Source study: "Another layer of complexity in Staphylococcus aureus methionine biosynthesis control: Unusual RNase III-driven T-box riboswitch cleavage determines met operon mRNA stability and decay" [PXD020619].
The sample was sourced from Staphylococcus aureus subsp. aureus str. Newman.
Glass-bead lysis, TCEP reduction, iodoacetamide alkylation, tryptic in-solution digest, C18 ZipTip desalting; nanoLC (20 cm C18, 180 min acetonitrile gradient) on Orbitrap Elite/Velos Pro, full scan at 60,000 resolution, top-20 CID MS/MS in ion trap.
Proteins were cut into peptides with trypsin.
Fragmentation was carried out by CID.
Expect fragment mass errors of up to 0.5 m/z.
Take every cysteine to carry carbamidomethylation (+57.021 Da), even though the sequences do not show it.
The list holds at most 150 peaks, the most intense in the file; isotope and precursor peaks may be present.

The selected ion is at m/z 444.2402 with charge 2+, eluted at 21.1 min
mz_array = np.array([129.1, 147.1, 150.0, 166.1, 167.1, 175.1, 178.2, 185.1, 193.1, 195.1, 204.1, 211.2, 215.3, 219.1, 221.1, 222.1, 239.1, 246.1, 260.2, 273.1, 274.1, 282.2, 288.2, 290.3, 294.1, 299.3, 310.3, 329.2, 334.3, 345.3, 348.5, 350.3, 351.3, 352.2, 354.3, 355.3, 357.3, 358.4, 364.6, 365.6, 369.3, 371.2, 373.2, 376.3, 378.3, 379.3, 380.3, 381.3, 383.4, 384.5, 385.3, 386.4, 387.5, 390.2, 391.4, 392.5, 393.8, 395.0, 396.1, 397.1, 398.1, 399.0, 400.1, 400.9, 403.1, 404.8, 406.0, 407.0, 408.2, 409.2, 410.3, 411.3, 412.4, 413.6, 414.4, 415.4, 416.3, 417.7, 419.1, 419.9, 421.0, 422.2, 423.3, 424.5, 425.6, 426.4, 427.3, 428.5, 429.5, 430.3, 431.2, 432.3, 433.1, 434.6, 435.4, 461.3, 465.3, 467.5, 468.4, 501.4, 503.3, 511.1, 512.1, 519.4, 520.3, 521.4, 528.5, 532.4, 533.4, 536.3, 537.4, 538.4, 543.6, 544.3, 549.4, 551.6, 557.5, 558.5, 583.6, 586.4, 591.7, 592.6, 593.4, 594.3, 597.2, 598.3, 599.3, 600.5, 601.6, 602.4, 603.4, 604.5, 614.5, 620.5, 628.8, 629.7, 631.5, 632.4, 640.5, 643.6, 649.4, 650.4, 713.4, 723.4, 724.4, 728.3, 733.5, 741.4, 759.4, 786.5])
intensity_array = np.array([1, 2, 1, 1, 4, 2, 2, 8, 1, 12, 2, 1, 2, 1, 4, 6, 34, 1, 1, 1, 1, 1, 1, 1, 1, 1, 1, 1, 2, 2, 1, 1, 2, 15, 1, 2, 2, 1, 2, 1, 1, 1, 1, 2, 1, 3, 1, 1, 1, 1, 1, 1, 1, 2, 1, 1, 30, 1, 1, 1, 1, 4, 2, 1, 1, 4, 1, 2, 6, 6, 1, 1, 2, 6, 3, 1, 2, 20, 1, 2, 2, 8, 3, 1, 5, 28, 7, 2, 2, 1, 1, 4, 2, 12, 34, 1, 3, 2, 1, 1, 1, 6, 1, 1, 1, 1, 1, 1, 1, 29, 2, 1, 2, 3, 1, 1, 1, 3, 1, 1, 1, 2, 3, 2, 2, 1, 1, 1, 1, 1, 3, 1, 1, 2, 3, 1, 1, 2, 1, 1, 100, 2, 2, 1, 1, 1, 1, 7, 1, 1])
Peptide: THLANGFK (near certain)
Elemental formula: C40H62N12O11 | Calculated monoisotopic mass: 886.4661 Da | Error: -0.3 ppm | Intensity explained: 46% | Protein's organism: Staphylococcus aureus
Labelled peaks: y6 (649.4); b2 (239.1); precursor-H2O^2+ (435.4); y7^2+ (393.8); y5 (536.3); b3 (352.2); b7 (741.4); b2-H2O (221.1); y4 (465.3); b4 (423.3); y6 M+1 (650.4); y3 (351.3); a7 (713.4); y5 M+1 (537.4); b4 M+1 (424.5)